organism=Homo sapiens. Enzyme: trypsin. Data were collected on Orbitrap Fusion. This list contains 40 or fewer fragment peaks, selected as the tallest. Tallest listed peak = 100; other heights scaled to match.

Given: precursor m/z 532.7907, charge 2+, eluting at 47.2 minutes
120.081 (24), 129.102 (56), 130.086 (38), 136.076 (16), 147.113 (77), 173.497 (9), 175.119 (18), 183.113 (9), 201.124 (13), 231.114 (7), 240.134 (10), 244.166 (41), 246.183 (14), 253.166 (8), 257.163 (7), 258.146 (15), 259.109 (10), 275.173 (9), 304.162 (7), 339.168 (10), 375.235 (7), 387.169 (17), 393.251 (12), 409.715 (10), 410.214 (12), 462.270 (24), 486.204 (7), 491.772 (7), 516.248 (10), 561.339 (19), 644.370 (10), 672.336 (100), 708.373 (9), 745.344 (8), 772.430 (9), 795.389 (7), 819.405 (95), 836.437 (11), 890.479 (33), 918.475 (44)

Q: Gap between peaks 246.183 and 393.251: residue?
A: The residue matching the gap of 147.068 is phenylalanine (F), residue mass 147.068.

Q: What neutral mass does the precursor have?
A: Take the m/z, subtract 1.00728, multiply what remains by 2, and you get 1063.567 Da.

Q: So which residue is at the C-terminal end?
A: K (lysine).

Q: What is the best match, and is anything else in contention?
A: {"LRAESDFVK": "secure, 99%"}

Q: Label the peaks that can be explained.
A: 672.336 (b6) | 819.405 (b7) | 147.113 (y1) | 129.102 (y1-H2O) | 918.475 (b8) | 130.086 (y1-NH3) | 890.479 (a8) | 120.081 (imm F) | 246.183 (y2) | 393.251 (y3) | 253.166 (b2-NH3) | 795.389 (y7)